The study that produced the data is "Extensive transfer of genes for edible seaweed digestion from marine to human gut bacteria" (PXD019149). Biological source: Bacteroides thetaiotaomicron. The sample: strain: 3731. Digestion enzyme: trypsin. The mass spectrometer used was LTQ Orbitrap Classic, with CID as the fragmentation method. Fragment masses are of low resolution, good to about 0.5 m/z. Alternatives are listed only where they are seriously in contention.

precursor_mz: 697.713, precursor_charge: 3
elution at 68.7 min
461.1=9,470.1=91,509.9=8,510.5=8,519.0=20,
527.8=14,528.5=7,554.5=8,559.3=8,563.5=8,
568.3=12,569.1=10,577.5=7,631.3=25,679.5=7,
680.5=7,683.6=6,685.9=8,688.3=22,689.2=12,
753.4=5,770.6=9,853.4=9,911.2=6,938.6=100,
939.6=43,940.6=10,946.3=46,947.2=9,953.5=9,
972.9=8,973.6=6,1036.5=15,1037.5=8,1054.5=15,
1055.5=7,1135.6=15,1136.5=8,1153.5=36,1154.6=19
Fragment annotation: 770.6 -> y6, 938.6 -> y8 +PA, 470.1 -> y8++, 853.4 -> y15++, 946.3 -> y17++ +AD, 631.3 -> y17+++, 953.5 -> b9, 1054.5 -> b10 +T, 527.8 -> b10++, 1153.5 -> b11 +V, 577.5 -> b11++, 972.9 -> b18++, 753.4 -> y6-NH3, 1036.5 -> b10-H2O, 1135.6 -> b11-H2O, 568.3 -> b11-H2O++, 569.1 -> y15+++ or b11-NH3++, 939.6 -> y8 M+1, 1055.5 -> b10 M+1, 1136.5 -> b11-H2O M+1, 1154.6 -> b11 M+1
Call: TVADSHNIDTVPAFLLLHK, 99%
PTMs: none
Elemental formula: C95H151N25O28
Explained intensity: 74%
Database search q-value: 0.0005
Observed mass: 2090.117 Da
Order not shown by the fragments: T1-V2, A3-D4, S5-D9, P12-A13, F14-H18